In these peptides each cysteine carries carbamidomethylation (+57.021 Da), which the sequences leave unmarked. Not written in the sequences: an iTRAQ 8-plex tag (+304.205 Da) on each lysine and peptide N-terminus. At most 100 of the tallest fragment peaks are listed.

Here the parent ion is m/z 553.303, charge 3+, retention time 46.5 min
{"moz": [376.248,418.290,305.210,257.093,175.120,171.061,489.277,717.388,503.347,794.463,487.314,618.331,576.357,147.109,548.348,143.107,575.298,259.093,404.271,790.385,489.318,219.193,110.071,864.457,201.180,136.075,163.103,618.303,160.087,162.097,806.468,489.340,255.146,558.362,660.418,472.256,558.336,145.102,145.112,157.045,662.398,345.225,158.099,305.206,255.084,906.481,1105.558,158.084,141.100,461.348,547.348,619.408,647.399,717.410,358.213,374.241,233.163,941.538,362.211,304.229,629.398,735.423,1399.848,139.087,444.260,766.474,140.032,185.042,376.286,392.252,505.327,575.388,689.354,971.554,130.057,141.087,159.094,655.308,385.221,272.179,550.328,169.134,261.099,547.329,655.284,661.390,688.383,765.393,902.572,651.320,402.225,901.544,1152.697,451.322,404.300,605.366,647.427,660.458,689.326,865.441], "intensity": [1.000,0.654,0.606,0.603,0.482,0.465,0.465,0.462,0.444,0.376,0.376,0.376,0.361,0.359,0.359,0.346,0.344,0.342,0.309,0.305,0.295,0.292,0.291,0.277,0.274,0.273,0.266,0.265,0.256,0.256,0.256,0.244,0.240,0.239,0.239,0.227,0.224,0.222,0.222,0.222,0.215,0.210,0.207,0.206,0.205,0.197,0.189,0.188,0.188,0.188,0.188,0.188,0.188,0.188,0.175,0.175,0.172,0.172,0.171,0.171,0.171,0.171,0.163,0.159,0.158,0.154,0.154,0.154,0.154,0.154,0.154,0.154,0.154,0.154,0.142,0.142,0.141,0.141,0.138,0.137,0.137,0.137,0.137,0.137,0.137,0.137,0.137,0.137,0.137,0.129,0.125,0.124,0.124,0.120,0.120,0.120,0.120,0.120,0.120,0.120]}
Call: ALSAFFVENSLR, probability 0.90
Formula: C69[13C]7H120N19[15N]O21 | Bond coverage: 9 of 11 | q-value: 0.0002 | Protein match: Conserved oligomeric Golgi complex subunit 6 (Cog6, Q8R3I3) | Protein positions: 59-70 | Precursor neutral mass: 1656.887 Da | Order taken from the database: N9-L11
Explained peaks: 175.12 (y1), 305.21 (tag ion), 358.21 (y3-NH3), 376.25 (b1), 472.26 (y4-NH3), 489.28 (y4), 489.34 (b2), 558.36 (b3-H2O), 576.36 (b3), 618.33 (y5), 619.41 (a4), 629.40 (b4-H2O), 647.40 (b4), 717.39 (y6), 766.47 (a5), 794.46 (b5), 864.46 (y7), 941.54 (b6)

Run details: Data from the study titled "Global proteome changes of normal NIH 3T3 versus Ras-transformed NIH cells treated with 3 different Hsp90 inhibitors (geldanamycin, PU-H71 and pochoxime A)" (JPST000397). The sample originates from Mus musculus. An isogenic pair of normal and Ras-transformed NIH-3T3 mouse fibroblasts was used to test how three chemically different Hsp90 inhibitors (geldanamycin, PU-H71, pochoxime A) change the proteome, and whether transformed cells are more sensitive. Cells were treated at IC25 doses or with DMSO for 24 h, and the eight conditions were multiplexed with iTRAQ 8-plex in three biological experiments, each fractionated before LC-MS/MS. The sample: material: cultured fibroblast cells; time: 24 h treatment; medium: DMEM with 10% fetal bovine serum; mixed in run: normal NIH-3T3 and Ras-transformed NIH-3T3 cells treated with vehicle (DMSO), geldanamycin, PU-H71 or pochoxime A. The proteins had been digested by trypsin. The mass spectrometer was TripleTOF 5600.